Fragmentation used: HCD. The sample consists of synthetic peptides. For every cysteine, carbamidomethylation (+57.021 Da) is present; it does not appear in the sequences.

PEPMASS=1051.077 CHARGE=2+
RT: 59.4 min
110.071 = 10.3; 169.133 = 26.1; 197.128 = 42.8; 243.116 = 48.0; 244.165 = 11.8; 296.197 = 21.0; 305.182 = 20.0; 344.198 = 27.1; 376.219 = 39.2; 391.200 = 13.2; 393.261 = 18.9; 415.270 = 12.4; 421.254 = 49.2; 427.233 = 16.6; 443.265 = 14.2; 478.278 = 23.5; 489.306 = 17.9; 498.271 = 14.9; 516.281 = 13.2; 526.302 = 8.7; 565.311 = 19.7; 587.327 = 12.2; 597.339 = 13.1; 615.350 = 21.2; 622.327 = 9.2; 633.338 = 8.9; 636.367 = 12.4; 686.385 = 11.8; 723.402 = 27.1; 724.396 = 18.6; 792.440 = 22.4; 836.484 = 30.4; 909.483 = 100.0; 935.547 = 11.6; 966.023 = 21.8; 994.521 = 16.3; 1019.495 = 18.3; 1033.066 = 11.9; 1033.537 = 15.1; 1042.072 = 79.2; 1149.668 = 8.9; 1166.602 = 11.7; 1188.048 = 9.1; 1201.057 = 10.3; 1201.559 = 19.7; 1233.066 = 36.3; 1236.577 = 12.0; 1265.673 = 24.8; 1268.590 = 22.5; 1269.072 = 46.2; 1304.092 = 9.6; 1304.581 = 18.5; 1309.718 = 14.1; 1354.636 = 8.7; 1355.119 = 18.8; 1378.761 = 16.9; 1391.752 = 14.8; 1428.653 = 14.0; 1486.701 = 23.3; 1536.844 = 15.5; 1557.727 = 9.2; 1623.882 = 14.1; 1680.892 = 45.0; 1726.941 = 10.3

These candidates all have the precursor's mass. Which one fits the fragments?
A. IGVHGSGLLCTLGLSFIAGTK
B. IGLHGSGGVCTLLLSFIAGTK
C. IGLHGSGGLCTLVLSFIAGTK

IGLHGSGGLCTLVLSFIAGTK, candidate C. Per candidate, the matched b and y ions number 11 for A, 19 for B and 24 for C.

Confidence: secure, 99%
Identified fragments:
mz,ion
305.182,y3
376.219,y4
489.306,y5
636.367,y6
723.402,y7
836.484,y8
935.547,y9
1149.668,y11
1309.718,y12
1536.844,y15
1623.882,y16
1680.892,y17
909.483,y18++
966.023,y19++
994.521,y20++
421.254,b4
478.278,b5
565.311,b6
622.327,b7
792.440,b9
1166.602,b12
1265.673,b13
633.338,b13++
1378.761,b14
724.396,b15-H2O++
393.261,a4
1042.072,precursor-H2O++
110.071,Imm-H